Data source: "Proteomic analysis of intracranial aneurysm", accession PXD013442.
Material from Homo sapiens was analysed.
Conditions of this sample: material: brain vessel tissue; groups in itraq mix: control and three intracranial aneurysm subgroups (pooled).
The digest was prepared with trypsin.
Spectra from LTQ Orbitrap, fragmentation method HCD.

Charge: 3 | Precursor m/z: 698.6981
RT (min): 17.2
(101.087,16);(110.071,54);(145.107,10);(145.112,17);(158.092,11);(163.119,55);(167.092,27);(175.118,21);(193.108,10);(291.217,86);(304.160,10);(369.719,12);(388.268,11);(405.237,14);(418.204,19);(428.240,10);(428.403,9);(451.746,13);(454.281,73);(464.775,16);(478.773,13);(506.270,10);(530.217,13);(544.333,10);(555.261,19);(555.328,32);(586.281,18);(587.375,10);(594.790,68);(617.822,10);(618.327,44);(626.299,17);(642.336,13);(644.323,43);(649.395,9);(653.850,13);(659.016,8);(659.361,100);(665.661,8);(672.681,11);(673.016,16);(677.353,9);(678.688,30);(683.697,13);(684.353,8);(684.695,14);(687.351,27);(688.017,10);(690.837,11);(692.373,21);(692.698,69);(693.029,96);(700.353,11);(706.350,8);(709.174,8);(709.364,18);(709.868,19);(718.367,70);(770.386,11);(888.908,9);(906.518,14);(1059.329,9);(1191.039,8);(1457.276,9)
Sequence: [iTRAQ4plex]-SVGRDEREDITHTYK[iTRAQ4plex]
Posterior probability: 0.99
Chemical formula: C83[13C]6H144N26[15N]2O30
Matched intensity: 52%
Bonds covered: 7 of 14
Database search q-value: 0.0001
Protein match: Protein-glutamine gamma-glutamyltransferase 2 (TGM2, P21980)
Location: 430-444
Observed mass: 2093.072 Da
Stretches of unproven order: S1-R4, R7-D9, I10-H12
Peak annotations:
- y1, 291.217
- y2, 454.281
- y3, 555.328
- y6, 906.518
- y9++, 653.850
- y10++, 718.367
- b4, 544.333
- b5, 659.361
- b9++, 594.790
- b12++, 770.386
- y10-H2O++, 709.364
- b5-NH3, 642.336
- b9-NH3++, 586.281
- precursor-H2O+++, 692.698
- precursor-NH3+++, 693.029
- Imm-H, 110.071
- y10-H2O++ 13C, 709.868